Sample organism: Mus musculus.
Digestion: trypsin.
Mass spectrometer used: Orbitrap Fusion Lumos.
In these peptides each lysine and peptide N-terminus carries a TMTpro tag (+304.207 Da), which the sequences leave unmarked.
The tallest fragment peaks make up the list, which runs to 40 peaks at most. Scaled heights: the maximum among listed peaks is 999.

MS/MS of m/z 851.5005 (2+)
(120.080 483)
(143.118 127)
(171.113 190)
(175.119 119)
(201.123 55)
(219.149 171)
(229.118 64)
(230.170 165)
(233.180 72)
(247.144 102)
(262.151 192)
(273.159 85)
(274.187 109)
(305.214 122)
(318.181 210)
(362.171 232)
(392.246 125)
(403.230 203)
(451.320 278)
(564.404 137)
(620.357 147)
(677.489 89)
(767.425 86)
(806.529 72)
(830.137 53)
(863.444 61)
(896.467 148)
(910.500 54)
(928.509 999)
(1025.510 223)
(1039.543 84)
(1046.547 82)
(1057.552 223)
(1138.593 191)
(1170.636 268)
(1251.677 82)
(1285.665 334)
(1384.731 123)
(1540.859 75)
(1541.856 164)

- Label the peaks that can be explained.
  451.320: y1; 564.404: y2; 677.489: y3; 806.529: y4; 392.246: b1; 620.357: b3; 767.425: b4; 896.467: b5; 1025.510: b6; 1138.593: b7; 1251.677: b8; 120.080: immonium F; 305.214: intact tag

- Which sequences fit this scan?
  SVEFEELLK, near certain

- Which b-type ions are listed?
  b1, b3, b4, b5, b6, b7 and b8.